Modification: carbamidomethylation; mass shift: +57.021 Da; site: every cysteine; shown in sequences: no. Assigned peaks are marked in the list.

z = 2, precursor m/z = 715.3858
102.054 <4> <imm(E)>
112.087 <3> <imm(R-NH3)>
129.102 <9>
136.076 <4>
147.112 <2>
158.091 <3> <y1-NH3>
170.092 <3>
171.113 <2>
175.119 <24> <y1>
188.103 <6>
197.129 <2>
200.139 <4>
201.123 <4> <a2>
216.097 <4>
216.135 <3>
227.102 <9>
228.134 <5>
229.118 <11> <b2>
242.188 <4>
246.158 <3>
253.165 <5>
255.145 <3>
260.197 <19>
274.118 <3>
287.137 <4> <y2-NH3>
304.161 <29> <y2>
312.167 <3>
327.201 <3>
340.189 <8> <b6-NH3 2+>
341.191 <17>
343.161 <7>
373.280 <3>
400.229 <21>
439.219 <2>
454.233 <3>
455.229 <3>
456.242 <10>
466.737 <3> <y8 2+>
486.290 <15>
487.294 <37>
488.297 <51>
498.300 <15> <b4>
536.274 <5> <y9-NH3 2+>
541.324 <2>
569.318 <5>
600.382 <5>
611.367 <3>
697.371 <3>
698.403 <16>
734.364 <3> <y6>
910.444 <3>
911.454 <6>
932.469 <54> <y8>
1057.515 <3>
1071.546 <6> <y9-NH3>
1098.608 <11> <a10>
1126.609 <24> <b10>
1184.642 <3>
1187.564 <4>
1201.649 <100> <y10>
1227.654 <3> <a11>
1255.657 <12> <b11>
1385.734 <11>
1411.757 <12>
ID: VELRPTTLSEER
Assignment confidence: 90%
Molecular formula: C60H104N18O22
Mass error: -0.1 ppm
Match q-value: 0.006
Order not shown by the fragments: V1-E2, L3-R4, P5-T6, T7-E10

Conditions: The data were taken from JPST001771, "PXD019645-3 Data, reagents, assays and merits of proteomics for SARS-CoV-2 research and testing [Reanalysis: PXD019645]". The peptides come from proteins digested with trypsin. Source instrument: Orbitrap Fusion Lumos.